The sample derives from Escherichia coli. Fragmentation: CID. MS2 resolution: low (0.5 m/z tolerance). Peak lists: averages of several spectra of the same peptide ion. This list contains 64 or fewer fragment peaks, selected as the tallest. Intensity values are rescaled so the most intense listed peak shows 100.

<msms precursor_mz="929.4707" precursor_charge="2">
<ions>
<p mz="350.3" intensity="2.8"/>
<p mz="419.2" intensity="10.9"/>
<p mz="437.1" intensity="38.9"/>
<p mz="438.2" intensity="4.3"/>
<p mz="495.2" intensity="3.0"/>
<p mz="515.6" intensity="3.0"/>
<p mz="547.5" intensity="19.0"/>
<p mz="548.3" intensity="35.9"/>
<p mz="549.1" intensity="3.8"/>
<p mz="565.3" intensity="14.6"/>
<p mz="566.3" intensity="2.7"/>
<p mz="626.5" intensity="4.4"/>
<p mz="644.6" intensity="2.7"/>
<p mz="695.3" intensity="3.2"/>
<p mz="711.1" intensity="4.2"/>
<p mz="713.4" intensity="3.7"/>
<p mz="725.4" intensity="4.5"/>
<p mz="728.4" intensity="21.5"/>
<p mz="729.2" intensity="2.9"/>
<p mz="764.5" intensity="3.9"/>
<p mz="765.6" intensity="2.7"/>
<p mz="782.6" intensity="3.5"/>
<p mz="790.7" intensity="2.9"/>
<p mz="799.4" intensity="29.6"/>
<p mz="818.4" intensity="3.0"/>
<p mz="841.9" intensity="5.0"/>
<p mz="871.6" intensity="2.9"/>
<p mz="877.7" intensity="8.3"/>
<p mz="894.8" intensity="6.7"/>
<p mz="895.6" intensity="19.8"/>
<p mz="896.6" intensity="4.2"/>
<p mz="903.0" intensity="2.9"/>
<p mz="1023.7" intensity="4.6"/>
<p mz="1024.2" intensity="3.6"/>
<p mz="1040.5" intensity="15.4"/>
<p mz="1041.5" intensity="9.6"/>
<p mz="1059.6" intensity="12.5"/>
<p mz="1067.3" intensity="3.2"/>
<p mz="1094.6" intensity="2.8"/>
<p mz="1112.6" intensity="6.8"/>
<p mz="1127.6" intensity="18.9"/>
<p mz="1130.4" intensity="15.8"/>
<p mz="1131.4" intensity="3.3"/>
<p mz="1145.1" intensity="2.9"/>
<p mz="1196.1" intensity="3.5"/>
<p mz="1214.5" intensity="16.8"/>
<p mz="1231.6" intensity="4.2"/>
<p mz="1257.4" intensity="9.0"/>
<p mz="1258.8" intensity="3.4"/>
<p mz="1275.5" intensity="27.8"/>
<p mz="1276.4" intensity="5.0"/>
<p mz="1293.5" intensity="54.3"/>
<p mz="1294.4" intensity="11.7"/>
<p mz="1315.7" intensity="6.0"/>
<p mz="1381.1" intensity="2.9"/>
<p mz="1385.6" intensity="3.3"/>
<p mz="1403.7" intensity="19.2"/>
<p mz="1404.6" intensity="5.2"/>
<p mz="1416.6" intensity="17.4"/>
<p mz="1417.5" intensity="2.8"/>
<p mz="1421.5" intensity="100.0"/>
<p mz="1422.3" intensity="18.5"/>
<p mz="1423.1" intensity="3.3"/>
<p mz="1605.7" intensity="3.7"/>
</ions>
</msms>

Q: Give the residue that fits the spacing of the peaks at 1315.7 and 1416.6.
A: That is a gap of 100.9, so it matches threonine (T) (residue mass 101.0).

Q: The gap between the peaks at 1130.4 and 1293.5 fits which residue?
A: They sit 163.1 apart, and that matches tyrosine (Y) (residue mass 163.1).

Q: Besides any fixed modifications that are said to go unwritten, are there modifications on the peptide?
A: No, none.

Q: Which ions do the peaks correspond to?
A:
| m/z | ion |
|---|---|
| 437.1 | y4 |
| 565.3 | y5 +Q |
| 728.4 | y6 +Y |
| 799.4 | y7 +A |
| 1040.5 | y9 +IQ |
| 1127.6 | y10 +S |
| 1214.5 | y11 +S |
| 1315.7 | y12 +T |
| 1416.6 | y13 +T |
| 818.4 | b9 |
| 1059.6 | b11 +IQ |
| 1130.4 | b12 +A |
| 1293.5 | b13 +Y |
| 1421.5 | b14 +Q |
| 1605.7 | b16 +PS |
| 419.2 | y4-H2O |
| 548.3 | y5-NH3 |
| 626.5 | b7-H2O |
| 713.4 | b8-H2O |
| 1112.6 | b12-H2O |
| 1275.5 | b13-H2O |
| 1403.7 | b14-H2O |
| 438.2 | y4 iso1 |
| 566.3 | y5 iso1 |
| 1131.4 | b12 iso1 |
| 1276.4 | b13-H2O iso1 |
| 1294.4 | b13 iso1 |
| 1417.5 | y13 iso1 |
| 1422.3 | b14 iso1 |

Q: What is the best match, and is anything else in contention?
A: GASIITTSSIQAYQPSPH
Conf.: 99%

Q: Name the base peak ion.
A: Identity of m/z 1421.5: b14 - the first 14 residues (GASIITTSSIQAYQ), charge 1+.

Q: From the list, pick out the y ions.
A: y4, y5, y6, y7, y9, y10, y11, y12 and y13.

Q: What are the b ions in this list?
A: b9, b11, b12, b13, b14 and b16.

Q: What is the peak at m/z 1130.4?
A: At m/z 1130.4 the ion is b12, which denotes the first 12 residues (GASIITTSSIQA), charge 1+.